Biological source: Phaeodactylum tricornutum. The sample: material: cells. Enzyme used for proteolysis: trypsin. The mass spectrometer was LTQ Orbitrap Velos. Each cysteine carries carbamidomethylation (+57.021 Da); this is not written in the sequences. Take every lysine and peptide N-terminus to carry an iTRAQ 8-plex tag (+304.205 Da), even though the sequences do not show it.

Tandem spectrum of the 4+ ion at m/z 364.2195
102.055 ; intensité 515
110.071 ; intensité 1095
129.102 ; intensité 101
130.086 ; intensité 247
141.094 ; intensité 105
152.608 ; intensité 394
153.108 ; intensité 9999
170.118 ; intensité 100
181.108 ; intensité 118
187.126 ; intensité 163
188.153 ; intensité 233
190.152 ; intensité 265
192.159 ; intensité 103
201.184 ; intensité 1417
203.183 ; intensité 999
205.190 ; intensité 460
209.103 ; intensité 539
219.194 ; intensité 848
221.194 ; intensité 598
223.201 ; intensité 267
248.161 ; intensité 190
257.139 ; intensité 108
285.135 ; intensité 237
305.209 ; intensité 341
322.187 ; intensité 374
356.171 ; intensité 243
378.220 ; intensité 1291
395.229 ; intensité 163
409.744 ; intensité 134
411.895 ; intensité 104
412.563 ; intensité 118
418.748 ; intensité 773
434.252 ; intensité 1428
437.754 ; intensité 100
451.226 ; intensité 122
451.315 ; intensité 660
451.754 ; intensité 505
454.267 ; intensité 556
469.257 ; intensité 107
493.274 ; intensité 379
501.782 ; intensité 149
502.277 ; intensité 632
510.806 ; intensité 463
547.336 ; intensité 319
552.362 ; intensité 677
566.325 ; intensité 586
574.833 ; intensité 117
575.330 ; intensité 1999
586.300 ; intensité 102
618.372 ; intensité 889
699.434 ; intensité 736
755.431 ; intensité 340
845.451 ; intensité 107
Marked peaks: y1 = 451.315 | y2 = 552.362 | y3 = 699.434 | y4++ = 418.748 | y5++ = 454.267 | y6++ = 510.806 | b1 = 434.252 | b2 = 547.336 | b3 = 618.372 | b4 = 755.431 | b4++ = 378.220 | b5++ = 451.754 | b6++ = 502.277 | y4-H2O++ = 409.744 | b6-H2O++ = 493.274 | internal IAH = 322.187 | internal AHF = 356.171 | immonium E = 102.055 | immonium H = 110.071 | intact tag = 305.209
Peptide matches:
* EIAHFTK: near certain, 99%
Mods: only the fixed ones
Calculated monoisotopic mass: 1452.8550 Da
Precursor error: -4.2 ppm
Share of listed intensity explained: 37%
Bond coverage: 6 of 6
Source protein: Uncharacterized protein (PTTT1_LOCUS14919, A0A8J9T9T7)
Observed mass: 1452.849 Da
Residues the ladder does not order: none